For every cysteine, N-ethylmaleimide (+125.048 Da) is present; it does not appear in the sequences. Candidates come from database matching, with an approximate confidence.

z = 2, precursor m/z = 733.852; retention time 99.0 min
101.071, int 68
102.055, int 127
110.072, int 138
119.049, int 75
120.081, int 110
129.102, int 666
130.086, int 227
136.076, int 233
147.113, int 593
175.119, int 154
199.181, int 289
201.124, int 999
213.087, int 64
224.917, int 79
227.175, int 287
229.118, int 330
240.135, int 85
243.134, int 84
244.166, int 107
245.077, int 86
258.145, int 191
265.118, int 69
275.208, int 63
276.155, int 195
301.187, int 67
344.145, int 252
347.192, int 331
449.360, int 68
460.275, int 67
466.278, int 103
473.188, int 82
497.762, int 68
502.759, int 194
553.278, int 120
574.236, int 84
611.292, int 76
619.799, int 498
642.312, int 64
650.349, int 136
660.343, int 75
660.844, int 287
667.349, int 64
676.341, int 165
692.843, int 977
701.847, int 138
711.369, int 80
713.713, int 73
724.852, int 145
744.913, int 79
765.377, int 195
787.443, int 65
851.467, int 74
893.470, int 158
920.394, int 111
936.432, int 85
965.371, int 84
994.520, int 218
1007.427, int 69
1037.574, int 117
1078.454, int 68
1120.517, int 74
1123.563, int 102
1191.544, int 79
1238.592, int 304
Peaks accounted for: 147.113: y1, 276.155: y2, 347.192: y3, 460.275: y4, 650.349: y5, 765.377: y6, 893.470: y7, 994.520: y8, 497.762: y8 2+, 1123.563: y9, 1238.592: y10, 619.799: y10 2+, 676.341: y11 2+, 229.118: b2, 344.145: b3, 473.188: b4, 574.236: b5, 1007.427: b8, 1120.517: b9, 1191.544: b10, 129.102: y1-H2O, 130.086: y1-NH3, 258.145: y2-H2O, 553.278: y9-H2O 2+, 201.124: a2, 724.852: prec-H2O 2+, 245.077: DE internal, 102.055: imm E
Peptide call: DIDETKDW(kyn)IAEK - 90%
Modifications: oxidation to kynurenine on W8; Chemical formula: C63H99N15O25; Matched intensity: 57%; Bond coverage: 11 of 11; Organism: Drosophila melanogaster; Precursor neutral mass: 1465.689 Da; Order not shown by the fragments: none

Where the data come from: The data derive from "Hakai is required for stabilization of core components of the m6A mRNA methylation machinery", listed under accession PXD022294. The sample originates from Drosophila melanogaster. Sample details: strain: S2R+; material: cells; genotype: control knockdown (lacZ dsRNA). Proteins were cut into peptides with trypsin. Fragmentation by HCD; spectra measured on Q Exactive Plus.